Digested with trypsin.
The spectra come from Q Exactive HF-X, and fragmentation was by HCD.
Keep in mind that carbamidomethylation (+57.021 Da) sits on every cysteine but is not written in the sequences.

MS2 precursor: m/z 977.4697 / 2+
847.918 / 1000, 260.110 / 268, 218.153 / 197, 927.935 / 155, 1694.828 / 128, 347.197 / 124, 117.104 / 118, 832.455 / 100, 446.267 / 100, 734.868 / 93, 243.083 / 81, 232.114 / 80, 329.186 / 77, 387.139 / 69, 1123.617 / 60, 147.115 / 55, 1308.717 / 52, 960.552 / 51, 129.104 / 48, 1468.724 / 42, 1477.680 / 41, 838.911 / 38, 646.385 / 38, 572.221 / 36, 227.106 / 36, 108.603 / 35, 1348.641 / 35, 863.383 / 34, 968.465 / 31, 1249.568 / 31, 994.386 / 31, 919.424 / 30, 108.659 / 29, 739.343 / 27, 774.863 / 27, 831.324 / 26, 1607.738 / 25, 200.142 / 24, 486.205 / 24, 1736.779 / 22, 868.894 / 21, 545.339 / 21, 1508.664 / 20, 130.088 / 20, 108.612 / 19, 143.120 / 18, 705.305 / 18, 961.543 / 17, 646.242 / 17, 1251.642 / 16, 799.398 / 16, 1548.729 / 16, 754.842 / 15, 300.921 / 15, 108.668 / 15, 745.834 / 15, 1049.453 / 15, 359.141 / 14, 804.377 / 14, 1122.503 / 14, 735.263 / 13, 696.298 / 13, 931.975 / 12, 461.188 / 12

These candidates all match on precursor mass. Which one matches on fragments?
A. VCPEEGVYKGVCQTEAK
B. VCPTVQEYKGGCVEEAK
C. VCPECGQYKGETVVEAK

Option C, VCPECGQYKGETVVEAK. The b and y ion matches total 14 for A, 11 for B and 26 for C.

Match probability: 0.99
Interpreted peaks: y1 (147.115); y2 (218.153); y3 (347.197); y4 (446.267); y5 (545.339); y6 (646.385); y8 (832.455); y9 (960.552); y10 (1123.617); y13 (1468.724); y13++ (734.868); y14++ (799.398); y15 (1694.828); y15++ (847.918); y16++ (927.935); b2 (260.110); b4 (486.205); b5 (646.242); b7 (831.324); b8 (994.386); b12++ (705.305); b13 (1508.664); b13++ (754.842); b14 (1607.738); b14++ (804.377); b15 (1736.779); b15++ (868.894); y1-H2O (129.104); y1-NH3 (130.088); y2-H2O (200.142); y3-H2O (329.186); y15-H2O++ (838.911); y16-NH3++ (919.424); b12-H2O++ (696.298); b13-H2O++ (745.834); a2 (232.114); p-H2O++ (968.465); PE internal (227.106); CPE internal (387.139); PECGQ internal (572.221)